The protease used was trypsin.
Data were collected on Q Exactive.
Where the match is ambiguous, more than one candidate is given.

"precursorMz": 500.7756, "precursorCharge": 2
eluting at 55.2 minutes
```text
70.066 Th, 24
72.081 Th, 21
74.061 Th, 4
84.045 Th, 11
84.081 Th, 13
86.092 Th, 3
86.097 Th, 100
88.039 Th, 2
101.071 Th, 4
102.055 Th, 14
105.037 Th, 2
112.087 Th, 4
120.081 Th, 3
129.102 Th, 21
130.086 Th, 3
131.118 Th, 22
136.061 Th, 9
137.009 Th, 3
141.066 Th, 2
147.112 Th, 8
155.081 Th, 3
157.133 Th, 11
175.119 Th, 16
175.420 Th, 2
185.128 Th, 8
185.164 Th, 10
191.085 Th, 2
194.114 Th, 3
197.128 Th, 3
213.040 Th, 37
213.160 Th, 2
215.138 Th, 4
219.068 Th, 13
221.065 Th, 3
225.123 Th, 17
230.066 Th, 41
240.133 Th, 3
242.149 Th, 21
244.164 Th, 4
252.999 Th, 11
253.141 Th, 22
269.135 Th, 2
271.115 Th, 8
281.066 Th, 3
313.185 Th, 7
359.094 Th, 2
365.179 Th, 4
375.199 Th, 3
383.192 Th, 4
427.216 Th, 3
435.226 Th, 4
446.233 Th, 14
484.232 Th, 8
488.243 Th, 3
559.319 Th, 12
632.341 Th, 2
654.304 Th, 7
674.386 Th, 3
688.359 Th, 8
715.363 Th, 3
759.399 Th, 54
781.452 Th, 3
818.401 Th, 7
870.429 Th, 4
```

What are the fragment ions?
84.05,immonium E-H2O
86.10,immonium L/I
101.07,immonium Q
102.06,immonium E
112.09,immonium R-NH3
175.12,y1
225.12,b2-NH3
242.15,b2
313.19,b3
375.20,y3
435.23,y8-H2O^2+
446.23,y4
559.32,y5
688.36,y6
759.40,y7
870.43,y8-NH3

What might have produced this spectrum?
LQAELAAER
Confidence: 99%

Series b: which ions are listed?
b2 and b3.

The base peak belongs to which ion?
The ion observed at m/z 86.097 is immonium L/I. It represents the immonium ion of leucine or isoleucine.

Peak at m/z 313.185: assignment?
You are looking at b3 at m/z 313.185, which corresponds to the first 3 residues (LQA), charge 1+.

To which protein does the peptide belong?
Leucine zipper putative tumor suppressor 3 (Lzts3, Q8K1Q4, Rattus norvegicus), residues 610 to 618; it is shared, with other genes numbering 2.